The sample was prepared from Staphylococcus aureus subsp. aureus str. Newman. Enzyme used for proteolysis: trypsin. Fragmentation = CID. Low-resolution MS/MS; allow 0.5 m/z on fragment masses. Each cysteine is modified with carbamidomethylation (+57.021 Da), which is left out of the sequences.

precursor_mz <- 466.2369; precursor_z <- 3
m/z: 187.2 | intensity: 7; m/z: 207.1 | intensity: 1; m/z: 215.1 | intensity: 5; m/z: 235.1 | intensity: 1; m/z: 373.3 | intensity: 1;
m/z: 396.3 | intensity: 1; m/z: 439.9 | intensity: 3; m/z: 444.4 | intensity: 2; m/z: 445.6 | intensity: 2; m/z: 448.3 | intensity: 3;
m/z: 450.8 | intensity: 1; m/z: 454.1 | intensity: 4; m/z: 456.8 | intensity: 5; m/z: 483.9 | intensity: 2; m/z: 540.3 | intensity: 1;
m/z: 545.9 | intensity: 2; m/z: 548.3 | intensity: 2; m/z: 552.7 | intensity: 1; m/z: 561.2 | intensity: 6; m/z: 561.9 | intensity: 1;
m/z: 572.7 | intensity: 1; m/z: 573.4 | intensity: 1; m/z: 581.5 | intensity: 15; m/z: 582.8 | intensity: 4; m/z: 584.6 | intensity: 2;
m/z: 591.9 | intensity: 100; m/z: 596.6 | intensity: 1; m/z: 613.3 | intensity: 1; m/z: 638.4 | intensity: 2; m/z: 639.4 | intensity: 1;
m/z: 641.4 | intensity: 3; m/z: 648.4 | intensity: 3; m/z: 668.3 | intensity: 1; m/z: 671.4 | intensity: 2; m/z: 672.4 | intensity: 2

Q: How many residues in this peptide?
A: Peptide length = 12 residues.

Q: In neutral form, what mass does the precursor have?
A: The calculation (m/z − 1.00728) × 3 returns 1395.689 Da.

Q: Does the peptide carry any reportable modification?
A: No, none to report.

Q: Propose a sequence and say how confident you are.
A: TLSEAEQDTFKK
Probability: 0.99
Runners-up: none

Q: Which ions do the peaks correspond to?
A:
  591.9 y10²⁺
  187.2 a2
  215.1 b2
  582.8 y10-H2O²⁺
  448.3 y7²⁺
  648.4 y11²⁺
  483.9 y8²⁺

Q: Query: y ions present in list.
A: y7, y8, y10 and y11.

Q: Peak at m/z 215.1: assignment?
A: The ion at m/z 215.1 is b2, corresponding to the first 2 residues (TL), charge 1+.